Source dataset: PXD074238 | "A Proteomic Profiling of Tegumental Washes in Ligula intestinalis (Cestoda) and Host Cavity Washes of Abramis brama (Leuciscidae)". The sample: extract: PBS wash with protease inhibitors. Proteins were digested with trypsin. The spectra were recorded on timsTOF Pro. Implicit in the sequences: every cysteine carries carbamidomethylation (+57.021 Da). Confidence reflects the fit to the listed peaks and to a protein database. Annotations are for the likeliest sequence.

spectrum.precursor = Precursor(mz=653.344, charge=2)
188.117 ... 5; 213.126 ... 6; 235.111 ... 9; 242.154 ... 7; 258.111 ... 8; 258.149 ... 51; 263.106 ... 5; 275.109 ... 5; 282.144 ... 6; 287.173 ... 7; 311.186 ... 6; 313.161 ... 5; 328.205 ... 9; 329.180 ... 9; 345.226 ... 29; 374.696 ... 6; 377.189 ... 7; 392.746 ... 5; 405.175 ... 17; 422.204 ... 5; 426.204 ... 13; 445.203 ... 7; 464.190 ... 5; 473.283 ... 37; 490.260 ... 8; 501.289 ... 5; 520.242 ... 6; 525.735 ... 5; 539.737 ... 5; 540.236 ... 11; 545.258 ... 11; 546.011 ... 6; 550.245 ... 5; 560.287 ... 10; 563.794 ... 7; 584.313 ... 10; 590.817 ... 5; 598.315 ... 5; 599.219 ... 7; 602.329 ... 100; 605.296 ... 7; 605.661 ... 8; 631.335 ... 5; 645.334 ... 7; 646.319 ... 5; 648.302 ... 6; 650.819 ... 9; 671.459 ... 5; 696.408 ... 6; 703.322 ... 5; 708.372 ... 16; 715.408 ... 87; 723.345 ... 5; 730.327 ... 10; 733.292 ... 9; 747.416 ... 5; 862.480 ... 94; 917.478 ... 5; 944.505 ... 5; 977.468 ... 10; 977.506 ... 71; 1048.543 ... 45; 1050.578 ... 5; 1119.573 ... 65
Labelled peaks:
mz,ion
258.149,b3+
329.180,b4+
345.226,y3+
405.175,internal AADF
426.204,b5-H2O+
473.283,y4+
560.287,y10++
584.313,y5-H2O+
602.329,y5+
715.408,y6+
862.480,y7+
977.506,y8+
1048.543,y9+
1119.573,y10+
ID: SVAADFLEQGIR
Certainty: very strong
Mods: none; Observed mass: 1304.673 Da; Order not fixed by the main ion series: S1-V2, G10-R12